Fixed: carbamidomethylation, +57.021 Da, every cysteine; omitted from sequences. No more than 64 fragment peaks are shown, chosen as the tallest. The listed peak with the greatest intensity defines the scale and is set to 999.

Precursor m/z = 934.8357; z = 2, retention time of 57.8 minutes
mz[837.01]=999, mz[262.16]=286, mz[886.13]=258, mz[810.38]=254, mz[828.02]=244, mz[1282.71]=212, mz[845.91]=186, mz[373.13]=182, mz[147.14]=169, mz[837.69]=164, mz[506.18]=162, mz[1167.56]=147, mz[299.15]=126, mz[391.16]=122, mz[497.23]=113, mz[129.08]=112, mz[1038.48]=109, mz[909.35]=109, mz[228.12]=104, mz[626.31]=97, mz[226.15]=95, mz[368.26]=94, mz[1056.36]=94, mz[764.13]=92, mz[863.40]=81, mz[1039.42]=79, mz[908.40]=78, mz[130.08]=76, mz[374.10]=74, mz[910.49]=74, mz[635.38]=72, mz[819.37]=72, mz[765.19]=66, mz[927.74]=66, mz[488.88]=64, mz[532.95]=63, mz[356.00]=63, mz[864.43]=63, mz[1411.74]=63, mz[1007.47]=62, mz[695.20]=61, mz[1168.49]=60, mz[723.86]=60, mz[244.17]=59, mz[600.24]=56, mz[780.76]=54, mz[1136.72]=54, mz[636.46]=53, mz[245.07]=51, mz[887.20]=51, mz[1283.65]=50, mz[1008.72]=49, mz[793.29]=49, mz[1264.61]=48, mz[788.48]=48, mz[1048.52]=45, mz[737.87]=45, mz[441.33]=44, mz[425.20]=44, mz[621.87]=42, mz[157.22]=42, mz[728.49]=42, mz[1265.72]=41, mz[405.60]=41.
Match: RAAS[Phospho]EES[Phospho]DVEEDEDK
Confidence in the match: high
Modifications: phosphorylation on S4 and phosphorylation on S7
Chemical formula: C66H107N19O40P2
Theoretical neutral mass: 1867.6398 Da
Precursor mass error: +9.1 ppm
Intensity explained: 34%
Bond coverage: 9 of 14
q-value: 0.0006
Source protein: Ribosome biogenesis protein ERB1 (ERB1, Q04660)
Residues: 17-31
Protein's organism: Saccharomyces cerevisiae
Residues whose order the peaks leave open: R1-A2, S4-D8
Peak identities: 129.08 a1 or y1-H2O | 147.14 y1 | 228.12 b2 | 244.17 y2-H2O | 262.16 y2 | 299.15 b3 | 368.26 b4-H3PO4 | 373.13 y3-H2O | 391.16 y3 | 497.23 b5-H3PO4 | 506.18 y4 | 626.31 b6-H3PO4 | 635.38 y5 | 764.13 y6 | 793.29 b7-H3PO4 | 863.40 y7 | 886.13 parent-H3PO4 2+ | 908.40 b8-H3PO4 | 1007.47 b9-H3PO4

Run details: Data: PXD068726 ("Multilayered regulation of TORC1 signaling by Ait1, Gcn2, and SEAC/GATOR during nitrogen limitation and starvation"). Sample: Saccharomyces cerevisiae. The proteins had been digested by trypsin. Which instrument? Orbitrap Fusion Lumos. Fragment tolerance: 0.5 m/z.